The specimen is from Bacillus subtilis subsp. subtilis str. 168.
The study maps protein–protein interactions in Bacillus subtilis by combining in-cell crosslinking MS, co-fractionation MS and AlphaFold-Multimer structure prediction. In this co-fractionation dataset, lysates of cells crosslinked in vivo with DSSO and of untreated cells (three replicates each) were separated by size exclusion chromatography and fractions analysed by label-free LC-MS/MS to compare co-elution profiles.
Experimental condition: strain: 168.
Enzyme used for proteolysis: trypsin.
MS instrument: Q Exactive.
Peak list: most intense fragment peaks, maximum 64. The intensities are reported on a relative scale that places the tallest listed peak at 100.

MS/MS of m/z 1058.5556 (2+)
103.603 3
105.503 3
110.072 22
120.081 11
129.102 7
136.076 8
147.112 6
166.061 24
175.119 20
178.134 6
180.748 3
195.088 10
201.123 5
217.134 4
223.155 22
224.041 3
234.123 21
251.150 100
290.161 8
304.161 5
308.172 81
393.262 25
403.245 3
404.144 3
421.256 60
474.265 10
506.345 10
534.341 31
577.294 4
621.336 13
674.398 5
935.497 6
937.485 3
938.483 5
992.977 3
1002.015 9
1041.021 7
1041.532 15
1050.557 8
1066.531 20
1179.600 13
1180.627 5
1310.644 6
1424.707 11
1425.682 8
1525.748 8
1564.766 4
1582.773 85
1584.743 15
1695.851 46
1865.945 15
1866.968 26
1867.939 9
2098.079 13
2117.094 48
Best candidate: LHGLIGTNMIMNSIFGLER
Conf.: 0.99
Molecular formula: C93H154N26O26S2
Mass error: -0.1 ppm
Intensity explained: 71%
Bonds covered: 15 of 18
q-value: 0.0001
Protein: Cyclic di-AMP receptor B (darB, O31698)
Position in protein: 57-75
Taxon: Bacillus subtilis
Observed mass: 2115.097 Da
Marked peaks: 110.072 = immonium H | 120.081 = immonium F | 175.119 = y1 | 195.088 = int(HG) | 201.123 = int(SI) | 223.155 = a2 | 251.150 = b2 | 290.161 = b3-H2O | 304.161 = y2 | 308.172 = b3 | 393.262 = a4 | 403.245 = b4-H2O | 421.256 = b4 | 474.265 = y4 | 506.345 = a5 | 534.341 = b5 | 621.336 = y5 | 674.398 = b7-H2O | 935.497 = y8 | 937.485 = b9 | 1002.015 = y18++ | 1066.531 = y9 | 1310.644 = y11 | 1424.707 = y12 | 1525.748 = y13 | 1564.766 = y14-H2O | 1582.773 = y14 | 1695.851 = y15 | 1865.945 = y17